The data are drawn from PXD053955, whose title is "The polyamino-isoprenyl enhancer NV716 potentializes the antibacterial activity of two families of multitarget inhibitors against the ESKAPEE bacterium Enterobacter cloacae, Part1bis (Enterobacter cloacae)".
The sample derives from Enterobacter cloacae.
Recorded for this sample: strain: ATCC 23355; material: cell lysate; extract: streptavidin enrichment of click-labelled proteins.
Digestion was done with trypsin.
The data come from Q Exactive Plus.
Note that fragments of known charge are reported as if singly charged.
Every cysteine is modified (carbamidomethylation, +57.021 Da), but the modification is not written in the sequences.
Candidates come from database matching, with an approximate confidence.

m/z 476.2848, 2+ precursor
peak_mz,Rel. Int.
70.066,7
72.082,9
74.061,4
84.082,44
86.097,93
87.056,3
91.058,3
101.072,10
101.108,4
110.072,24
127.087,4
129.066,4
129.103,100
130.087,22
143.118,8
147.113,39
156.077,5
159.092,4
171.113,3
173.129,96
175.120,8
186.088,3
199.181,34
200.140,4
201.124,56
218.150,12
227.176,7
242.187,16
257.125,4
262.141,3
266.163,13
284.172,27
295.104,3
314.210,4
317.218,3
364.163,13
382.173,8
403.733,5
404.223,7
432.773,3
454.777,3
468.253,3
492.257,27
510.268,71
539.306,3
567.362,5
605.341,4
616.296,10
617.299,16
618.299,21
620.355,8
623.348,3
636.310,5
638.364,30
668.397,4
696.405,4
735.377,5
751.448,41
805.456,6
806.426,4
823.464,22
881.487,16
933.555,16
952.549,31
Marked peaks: y1+ = 147.113, y2+ = 284.172, y4+ = 510.268, y5+ = 638.364, y6+ = 751.448, y7++ = 432.773, b2+ = 201.124, b3+ = 314.210, b6+ = 668.397, b7+ = 805.456, y1-H2O+ = 129.103, y1-NH3+ = 130.087, y2-H2O+ = 266.163, y4-H2O+ = 492.257, y5-H2O+ = 620.355, a2+ = 173.129, internal LL-CO = 199.181, internal LL = 227.176, internal LK = 242.187, internal PEH = 364.163, Imm-P = 70.066, Imm-K-NH3 = 84.082, Imm-L/I = 86.097, Imm-K = 101.108, Imm-H = 110.072
Peptide: SLLKPEHK
Reliability: near certain, 99%
Also possible: none in contention
Elemental formula: C43H74N12O12
Precursor mass error: +0.1 ppm
Cleavages seen: 6 of 7
Source protein: Selenide, water dikinase (selD, A0A330GBC3)
Protein positions: 192-199
Species: Enterobacter cloacae
Neutral mass: 950.555 Da